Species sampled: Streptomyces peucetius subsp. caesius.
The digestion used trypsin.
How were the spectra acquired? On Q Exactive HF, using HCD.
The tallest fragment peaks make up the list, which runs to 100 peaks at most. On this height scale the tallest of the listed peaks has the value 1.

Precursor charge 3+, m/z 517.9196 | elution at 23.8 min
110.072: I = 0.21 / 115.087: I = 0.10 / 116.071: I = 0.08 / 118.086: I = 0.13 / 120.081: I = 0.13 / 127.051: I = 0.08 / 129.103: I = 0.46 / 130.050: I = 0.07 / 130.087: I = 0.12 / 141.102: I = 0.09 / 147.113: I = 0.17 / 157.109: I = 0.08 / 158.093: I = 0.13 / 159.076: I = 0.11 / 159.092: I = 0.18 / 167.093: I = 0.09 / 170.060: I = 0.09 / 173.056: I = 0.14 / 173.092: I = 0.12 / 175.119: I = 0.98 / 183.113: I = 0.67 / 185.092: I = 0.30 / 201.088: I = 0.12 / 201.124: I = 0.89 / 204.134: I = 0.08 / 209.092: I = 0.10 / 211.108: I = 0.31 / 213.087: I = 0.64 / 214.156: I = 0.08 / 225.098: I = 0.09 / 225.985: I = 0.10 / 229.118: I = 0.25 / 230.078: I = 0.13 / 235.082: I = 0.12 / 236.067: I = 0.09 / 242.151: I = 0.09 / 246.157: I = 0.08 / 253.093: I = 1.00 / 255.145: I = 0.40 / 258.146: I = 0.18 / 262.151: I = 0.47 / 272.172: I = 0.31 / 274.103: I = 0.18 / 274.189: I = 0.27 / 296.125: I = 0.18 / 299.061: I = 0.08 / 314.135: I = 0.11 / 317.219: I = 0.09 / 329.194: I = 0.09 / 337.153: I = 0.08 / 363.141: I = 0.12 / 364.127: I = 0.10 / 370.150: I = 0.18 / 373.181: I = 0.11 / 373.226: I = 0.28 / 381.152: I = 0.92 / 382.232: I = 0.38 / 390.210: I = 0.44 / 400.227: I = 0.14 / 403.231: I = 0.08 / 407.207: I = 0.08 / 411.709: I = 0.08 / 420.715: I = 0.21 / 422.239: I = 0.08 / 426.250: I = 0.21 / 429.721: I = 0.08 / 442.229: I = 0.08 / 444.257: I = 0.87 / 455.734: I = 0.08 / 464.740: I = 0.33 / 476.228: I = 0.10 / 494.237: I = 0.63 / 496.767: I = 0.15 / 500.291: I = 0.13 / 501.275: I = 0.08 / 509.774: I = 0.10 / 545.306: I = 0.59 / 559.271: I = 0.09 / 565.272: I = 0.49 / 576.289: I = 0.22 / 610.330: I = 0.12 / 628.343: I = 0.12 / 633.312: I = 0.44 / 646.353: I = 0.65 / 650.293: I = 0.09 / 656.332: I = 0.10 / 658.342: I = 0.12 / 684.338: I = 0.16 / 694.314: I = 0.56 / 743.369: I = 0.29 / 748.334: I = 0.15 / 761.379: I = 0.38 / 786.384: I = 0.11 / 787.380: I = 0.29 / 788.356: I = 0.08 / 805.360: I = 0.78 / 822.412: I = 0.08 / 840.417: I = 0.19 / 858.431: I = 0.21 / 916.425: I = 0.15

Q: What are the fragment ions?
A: {"y1": 175.119, "y2": 272.172, "y4": 444.257, "y5": 545.306, "y6": 646.353, "y7": 761.379, "y8": 858.431, "y8^2": 429.721, "b2": 253.093, "b2^2": 127.051, "b3": 381.152, "b4": 494.237, "b5": 565.272, "b6": 694.314, "y1-18": 157.109, "y1-17": 158.093, "y2-17": 255.145, "y4-18": 426.250, "y6-18": 628.343, "y7-18": 743.369, "y8-18": 840.417, "y8-18^2": 420.715, "b2-18": 235.082, "b3-18": 363.141, "b3-17": 364.127, "b4-18": 476.228, "a2": 225.098, "int TA": 173.092, "int PD-28": 185.092, "int AE": 201.088, "int PD": 213.087, "int QL-28": 214.156, "int QL": 242.151, "int PDT-18": 296.125, "int PDT": 314.135, "int QLAE": 442.229, "imm(H)": 110.072}

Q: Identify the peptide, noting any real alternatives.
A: DHQLAEPDTTATPR (confidence 0.99)

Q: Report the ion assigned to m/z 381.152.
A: At m/z 381.152: b3, corresponding to the first 3 residues (DHQ), charge 1+.